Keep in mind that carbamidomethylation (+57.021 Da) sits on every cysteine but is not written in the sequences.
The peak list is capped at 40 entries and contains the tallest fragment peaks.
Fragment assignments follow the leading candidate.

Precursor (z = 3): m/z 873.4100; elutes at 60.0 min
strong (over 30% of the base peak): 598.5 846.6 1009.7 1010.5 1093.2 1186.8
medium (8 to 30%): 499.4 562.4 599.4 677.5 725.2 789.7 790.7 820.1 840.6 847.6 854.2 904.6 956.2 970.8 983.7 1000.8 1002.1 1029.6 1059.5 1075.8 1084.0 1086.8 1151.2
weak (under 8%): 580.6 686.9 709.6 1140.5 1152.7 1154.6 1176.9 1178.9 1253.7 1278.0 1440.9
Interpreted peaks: 790.7: y15^2+, 956.2: y18^2+, 1029.6: y19^2+, 686.9: y19^3+, 1086.8: y20^2+, 1151.2: y21^2+, 1186.8: y22^2+, 840.6: y23^3+, 1059.5: b19^2+ or y10-H2O
Candidate: VFAENM(ox)CGLSEDATMTKESAVIAK - strong
Elemental formula: C109H180N28O40S3 | Calculated monoisotopic mass: 2617.2074 Da | Error: +0.3 ppm | Intensity explained: 23% | Backbone bonds with an ion: 7 of 23 | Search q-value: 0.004 | Neutral mass: 2617.208 Da | Residues whose order the peaks leave open: C7-L9, S10-K24

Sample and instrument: Enzyme used for proteolysis: trypsin. Fragment m/z values are accurate only to about 0.5.